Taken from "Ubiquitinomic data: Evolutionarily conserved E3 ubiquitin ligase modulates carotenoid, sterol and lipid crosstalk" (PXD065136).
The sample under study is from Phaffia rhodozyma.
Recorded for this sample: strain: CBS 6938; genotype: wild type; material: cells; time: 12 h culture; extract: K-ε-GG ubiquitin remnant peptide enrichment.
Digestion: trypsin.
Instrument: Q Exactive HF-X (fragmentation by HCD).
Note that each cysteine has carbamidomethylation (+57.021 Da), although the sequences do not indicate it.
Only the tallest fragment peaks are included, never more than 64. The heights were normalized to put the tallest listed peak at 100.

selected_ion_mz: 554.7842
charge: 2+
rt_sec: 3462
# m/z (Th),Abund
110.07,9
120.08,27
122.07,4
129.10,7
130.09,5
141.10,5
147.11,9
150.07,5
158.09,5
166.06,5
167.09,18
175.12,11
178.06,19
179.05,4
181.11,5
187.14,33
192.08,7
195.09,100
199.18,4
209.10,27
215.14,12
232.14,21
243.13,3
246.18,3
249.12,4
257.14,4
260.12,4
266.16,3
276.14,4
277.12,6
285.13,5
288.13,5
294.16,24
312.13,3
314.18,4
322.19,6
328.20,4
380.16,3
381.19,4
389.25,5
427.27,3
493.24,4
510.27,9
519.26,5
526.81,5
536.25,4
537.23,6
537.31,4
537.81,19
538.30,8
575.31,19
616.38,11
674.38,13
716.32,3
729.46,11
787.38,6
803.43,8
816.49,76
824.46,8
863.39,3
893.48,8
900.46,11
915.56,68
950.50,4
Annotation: 147.11 y1 | 246.18 y2 | 314.18 y5++ | 787.38 y6 | 900.46 y7 | 519.26 y8++ | 209.10 b2 | 322.19 b3 | 716.32 b6 | 863.39 b7 | 129.10 y1-H2O | 130.09 y1-NH3 | 181.11 a2 | 110.07 Imm-H | 120.08 Imm-F
Sequences that fit:
1. AHICSFFVK (confidence 99%)
Mods: only the fixed ones
Calculated mass: 1107.5535 Da
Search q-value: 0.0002
Species: Phaffia rhodozyma
Observed mass: 1107.554 Da
Residues the ladder does not order: S5-F6
Probably mixed in: GHVSLNLTLR/2 at m/z 555.32, with 175.12 y1 | 195.09 b2 | 294.16 b3 | 381.19 b4 | 389.25 y3 | 616.38 y5 | 729.46 y6 | 816.49 y7 | 915.56 y8